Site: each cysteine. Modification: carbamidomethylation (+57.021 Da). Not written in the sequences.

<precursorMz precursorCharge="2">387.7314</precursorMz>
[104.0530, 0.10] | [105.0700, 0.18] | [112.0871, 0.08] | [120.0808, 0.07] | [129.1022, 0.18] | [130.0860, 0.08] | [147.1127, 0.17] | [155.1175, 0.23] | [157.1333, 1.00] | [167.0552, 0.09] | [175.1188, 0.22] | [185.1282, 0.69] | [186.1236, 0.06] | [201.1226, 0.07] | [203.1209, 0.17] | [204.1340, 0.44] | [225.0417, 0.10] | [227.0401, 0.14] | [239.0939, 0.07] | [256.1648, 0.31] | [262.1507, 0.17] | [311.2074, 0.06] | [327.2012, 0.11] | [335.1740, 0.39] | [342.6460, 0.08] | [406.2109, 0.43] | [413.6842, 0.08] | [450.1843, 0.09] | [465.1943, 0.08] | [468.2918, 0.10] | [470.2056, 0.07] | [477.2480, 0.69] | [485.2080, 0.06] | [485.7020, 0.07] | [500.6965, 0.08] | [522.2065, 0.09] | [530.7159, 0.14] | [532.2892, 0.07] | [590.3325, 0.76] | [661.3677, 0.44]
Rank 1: LAIAAMGK (99%)
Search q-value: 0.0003 | Precursor neutral mass: 773.448 Da | Order taken from the database: none
Peak annotations:
104.0530 immonium M
129.1022 y1-H2O
130.0860 y1-NH3
147.1127 y1
157.1333 a2
185.1282 b2
186.1236 y2-H2O
204.1340 y2
256.1648 internal AIA
327.2012 internal AIAA
335.1740 y3
406.2109 y4
477.2480 y5
590.3325 y6
661.3677 y7

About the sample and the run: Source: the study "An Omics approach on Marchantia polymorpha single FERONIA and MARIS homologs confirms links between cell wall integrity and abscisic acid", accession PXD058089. Origin (species): Marchantia polymorpha. Sample details: run type: fraction series; material: thallus with rhizoids; pooled conditions: Tak-1, Tak-2, Mpfer-1, Mpmri-1; extract: strong cation exchange fractionation; fraction: SCX fraction 6. The protease here was trypsin. For these measurements the instrument was Q Exactive Plus and fragmentation was done by HCD.